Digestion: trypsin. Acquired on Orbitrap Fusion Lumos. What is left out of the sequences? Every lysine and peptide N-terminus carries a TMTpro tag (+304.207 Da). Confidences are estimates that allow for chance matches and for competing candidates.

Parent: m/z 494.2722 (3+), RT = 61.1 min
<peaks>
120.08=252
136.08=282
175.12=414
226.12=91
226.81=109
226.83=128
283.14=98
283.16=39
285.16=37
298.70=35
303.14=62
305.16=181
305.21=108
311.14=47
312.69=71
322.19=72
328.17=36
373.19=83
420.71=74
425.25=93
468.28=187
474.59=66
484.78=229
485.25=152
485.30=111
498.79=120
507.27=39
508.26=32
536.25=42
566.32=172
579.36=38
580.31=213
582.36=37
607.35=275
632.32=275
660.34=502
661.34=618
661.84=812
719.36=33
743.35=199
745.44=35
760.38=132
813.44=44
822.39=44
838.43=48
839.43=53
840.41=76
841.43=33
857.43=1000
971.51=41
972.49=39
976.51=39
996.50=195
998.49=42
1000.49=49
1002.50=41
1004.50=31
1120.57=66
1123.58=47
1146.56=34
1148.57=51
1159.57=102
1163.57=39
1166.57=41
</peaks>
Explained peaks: 120.08 (immonium F), 136.08 (immonium Y), 175.12 (y1), 226.12 (int PQ), 283.14 (int FY-CO), 305.16 (y2-NH3), 305.21 (cleaved tag), 311.14 (int FY), 312.69 (b2^2), 322.19 (y2), 373.19 (int PQF), 420.71 (y6-NH3^2), 425.25 (b4^2), 468.28 (b1), 485.25 (y3), 498.79 (b5^2), 507.27 (y7^2), 536.25 (int PQFY), 580.31 (b6^2), 607.35 (b2-NH3), 632.32 (y4), 743.35 (y5-NH3), 760.38 (y5), 840.41 (y6-NH3), 857.43 (y6), 996.50 (y7-NH3)
Suggested sequence: YRPQFYFR
How sure: 0.99
Other candidates: none close
Modified residues: only the fixed ones
Chemical formula: C66[13C]7H102N16[15N]2O15
Theoretical neutral mass: 1479.7948 Da
Share of listed intensity explained: 54%
Bond coverage: 7 of 7
Species: Bdellovibrio bacteriovorus
Neutral mass: 1479.795 Da
Specificity: one end was not made by the enzyme
Residues the ladder does not order: none